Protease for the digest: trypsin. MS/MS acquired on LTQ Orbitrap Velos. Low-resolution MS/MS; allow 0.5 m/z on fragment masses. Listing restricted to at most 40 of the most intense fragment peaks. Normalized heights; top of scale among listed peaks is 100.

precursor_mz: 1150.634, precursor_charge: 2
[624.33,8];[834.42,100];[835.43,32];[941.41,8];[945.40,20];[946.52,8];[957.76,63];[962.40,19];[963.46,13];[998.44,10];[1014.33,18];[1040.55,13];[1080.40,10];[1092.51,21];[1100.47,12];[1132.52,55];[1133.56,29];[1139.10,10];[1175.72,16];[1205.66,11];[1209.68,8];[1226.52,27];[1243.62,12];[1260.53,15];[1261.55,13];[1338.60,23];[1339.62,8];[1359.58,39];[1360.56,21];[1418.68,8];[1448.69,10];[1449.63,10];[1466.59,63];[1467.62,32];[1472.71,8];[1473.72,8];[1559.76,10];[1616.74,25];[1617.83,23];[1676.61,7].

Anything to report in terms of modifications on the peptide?
The answer is no.

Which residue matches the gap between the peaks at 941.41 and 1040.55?
The observed gap, 99.14, agrees with the residue mass of valine (V), 99.07.

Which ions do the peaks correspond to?
624.33 y5 | 834.42 y7 +PL | 962.40 y8 +Q | 1132.52 y10 +GL | 1260.53 y11 +Q | 1359.58 y12 +V | 1472.71 y13 +I | 1559.76 y14 +S | 1616.74 y15 +G | 957.76 y18 2+ +PSL | 941.41 b10 | 1040.55 b11 +V | 1338.60 b14 +QGL | 1466.59 b15 +Q | 1676.61 b17 +PL | 945.40 y8-NH3 | 1243.62 y11-NH3 | 1448.69 b15-H2O | 1449.63 b15-NH3 | 835.43 y7 isotope | 946.52 y8-NH3 isotope | 963.46 y8 isotope | 1133.56 y10 isotope | 1261.55 y11 isotope | 1339.62 b14 isotope | 1360.56 y12 isotope | 1467.62 b15 isotope | 1473.72 y13 isotope | 1617.83 y15 isotope

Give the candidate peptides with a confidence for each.
SADLPSLGSIVQGLQPLSLNYK
Probability correct: 99%

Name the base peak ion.
m/z 834.42 is y7: the last 7 residues (PLSLNYK), charge 1+.

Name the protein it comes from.
Apolipophorins (BEMITA_LOCUS5570, A0A9P0F084), residues 2779 to 2800; number of other genes with the same peptide: 1.

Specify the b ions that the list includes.
b10, b11, b14, b15 and b17.